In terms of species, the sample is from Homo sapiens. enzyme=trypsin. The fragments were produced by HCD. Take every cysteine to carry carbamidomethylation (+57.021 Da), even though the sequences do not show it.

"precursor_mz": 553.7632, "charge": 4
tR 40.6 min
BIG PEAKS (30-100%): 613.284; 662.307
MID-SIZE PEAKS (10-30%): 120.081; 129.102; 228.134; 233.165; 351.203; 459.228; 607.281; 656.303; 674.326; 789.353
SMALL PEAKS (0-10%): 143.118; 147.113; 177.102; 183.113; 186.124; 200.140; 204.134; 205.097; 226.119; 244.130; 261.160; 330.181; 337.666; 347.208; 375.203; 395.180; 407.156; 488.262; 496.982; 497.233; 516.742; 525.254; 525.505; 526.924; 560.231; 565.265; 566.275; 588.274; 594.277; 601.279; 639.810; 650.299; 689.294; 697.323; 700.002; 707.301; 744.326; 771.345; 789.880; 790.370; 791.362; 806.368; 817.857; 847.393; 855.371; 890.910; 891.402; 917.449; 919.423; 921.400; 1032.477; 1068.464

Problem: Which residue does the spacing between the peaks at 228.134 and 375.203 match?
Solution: They sit 147.069 apart, and that matches phenylalanine (F) (residue mass 147.068).

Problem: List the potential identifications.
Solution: GGIFGSDGKDFVDKDGEHFGK (firm)

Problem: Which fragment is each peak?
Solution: {"120.081": "immonium F", "129.102": "y1-H2O", "147.113": "y1", "177.102": "FG-CO internal", "186.124": "y2-H2O", "200.140": "a3", "204.134": "y2", "205.097": "FG internal", "228.134": "b3", "233.165": "IF-CO internal", "244.130": "KD internal", "261.160": "IF internal", "337.666": "y6^2", "347.208": "a4", "351.203": "y3", "375.203": "b4", "395.180": "y7^2", "407.156": "FGSD internal", "459.228": "y8^2", "488.262": "y4", "496.982": "y18^4", "497.233": "y18^4 isotope", "516.742": "y9^2", "525.254": "y19^4", "525.505": "y19^4 isotope", "526.924": "y14^3", "565.265": "y15^3", "566.275": "y10^2", "594.277": "y16^3", "613.284": "y17^3", "639.810": "y11^2", "662.307": "y18^3", "674.326": "y6", "697.323": "y12^2", "700.002": "y19^3", "771.345": "y7-H2O", "789.353": "y7", "789.880": "y14^2", "847.393": "y15^2", "890.910": "y16^2", "917.449": "y8", "919.423": "y17^2", "1032.477": "y9"}